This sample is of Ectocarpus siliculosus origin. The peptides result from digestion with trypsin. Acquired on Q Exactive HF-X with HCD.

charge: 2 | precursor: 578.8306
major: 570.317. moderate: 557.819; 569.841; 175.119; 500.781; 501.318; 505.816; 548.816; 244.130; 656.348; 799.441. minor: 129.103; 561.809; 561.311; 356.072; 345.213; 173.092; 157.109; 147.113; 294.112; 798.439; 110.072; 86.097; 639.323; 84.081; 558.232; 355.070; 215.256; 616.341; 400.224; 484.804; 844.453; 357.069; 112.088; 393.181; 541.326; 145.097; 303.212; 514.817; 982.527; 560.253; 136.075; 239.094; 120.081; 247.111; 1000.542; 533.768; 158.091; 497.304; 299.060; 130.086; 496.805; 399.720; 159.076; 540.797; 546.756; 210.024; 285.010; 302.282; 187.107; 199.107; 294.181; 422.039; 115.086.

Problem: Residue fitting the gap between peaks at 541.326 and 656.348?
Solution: Subtraction gives 115.022, which matches the residue mass of aspartate (D) (115.027).

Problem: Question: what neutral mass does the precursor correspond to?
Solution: Mass (neutral) 1155.647 Da, computed as (m/z − 1.00728) × 2.

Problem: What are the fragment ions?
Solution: 175.119 is y1 +R, 501.318 is y5, 616.341 is y6 +D, 844.453 is y8 +VE, 1000.542 is y9 +R, 500.781 is y9^2+, 541.326 is b4, 656.348 is b5 +D, 157.109 is y1-H2O, 158.091 is y1-NH3, 639.323 is b5-NH3, 570.317 is parent-NH3^2+, 86.097 is immonium L/I, 112.088 is immonium R-NH3

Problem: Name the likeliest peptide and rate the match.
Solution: RRVEDAIAAR (99%)

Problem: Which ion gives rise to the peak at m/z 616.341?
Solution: The identity of the m/z 616.341 peak is y6: the last 6 residues (DAIAAR), charge 1+.

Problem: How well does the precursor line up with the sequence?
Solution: A theoretical m/z of 578.8309 puts the error at -0.5 ppm.